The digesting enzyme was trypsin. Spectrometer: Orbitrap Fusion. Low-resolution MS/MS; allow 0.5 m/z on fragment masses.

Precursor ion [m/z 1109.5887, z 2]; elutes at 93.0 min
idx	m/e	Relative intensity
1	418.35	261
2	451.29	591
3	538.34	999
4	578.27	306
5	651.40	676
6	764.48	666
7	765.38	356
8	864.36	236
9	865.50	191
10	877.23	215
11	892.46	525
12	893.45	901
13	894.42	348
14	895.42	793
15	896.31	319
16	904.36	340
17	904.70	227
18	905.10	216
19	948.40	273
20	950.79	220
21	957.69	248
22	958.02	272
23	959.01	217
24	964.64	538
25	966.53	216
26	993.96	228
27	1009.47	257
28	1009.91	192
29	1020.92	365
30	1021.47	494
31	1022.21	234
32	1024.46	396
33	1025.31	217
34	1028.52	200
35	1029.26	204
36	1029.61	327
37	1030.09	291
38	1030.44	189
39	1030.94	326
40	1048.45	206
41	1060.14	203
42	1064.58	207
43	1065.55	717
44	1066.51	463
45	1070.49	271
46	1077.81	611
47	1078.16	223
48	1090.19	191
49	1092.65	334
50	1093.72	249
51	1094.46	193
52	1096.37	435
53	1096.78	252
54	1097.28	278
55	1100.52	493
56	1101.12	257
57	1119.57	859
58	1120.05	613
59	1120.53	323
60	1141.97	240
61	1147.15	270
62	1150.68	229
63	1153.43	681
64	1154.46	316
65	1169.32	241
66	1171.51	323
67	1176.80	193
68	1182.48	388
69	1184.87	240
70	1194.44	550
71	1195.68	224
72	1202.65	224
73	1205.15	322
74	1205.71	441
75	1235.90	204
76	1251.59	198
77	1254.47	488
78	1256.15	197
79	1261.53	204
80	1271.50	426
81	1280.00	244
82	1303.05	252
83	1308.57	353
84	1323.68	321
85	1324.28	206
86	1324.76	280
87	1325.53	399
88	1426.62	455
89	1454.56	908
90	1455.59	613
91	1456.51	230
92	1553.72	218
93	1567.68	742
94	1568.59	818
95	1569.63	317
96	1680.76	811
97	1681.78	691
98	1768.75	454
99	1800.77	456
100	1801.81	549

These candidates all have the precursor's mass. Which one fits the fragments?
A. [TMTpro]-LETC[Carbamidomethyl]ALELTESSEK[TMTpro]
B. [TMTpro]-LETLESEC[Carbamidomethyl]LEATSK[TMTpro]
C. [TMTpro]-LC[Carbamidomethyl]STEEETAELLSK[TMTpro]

C, [TMTpro]-LC[Carbamidomethyl]STEEETAELLSK[TMTpro].

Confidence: 0.99
Marked peaks:
| m/z | ion |
|---|---|
| 538.34 | y2 |
| 1454.56 | b10 |
| 893.45 | y5 |
| 1568.59 | b11 iso1 |
| 1680.76 | b12 |
| 895.42 | b5 |
| 1567.68 | b11 |
| 1065.55 | y7 |
| 1681.78 | b12 iso1 |
| 1153.43 | b7 |
| 651.40 | y3 |
| 764.48 | y4 |
| 1455.59 | b10 iso1 |
| 451.29 | y1 |
| 1194.44 | y8 |
| 1801.81 | y13 iso1 |
| 964.64 | y6 |
| 1100.52 | p-H2O^2 |
| 1254.47 | b8 |
| 1066.51 | y7 iso1 |
| 1800.77 | y13 |
| 1325.53 | b9 |
| 1024.46 | b6 |
| 765.38 | y4 iso1 |
| 894.42 | y5 iso1 |
| 1323.68 | y9 |
| 896.31 | b5 iso1 |
| 1154.46 | b7 iso1 |
| 578.27 | b2 |
| 418.35 | b1 |
| 1553.72 | y11 |
| 1025.31 | b6 iso1 |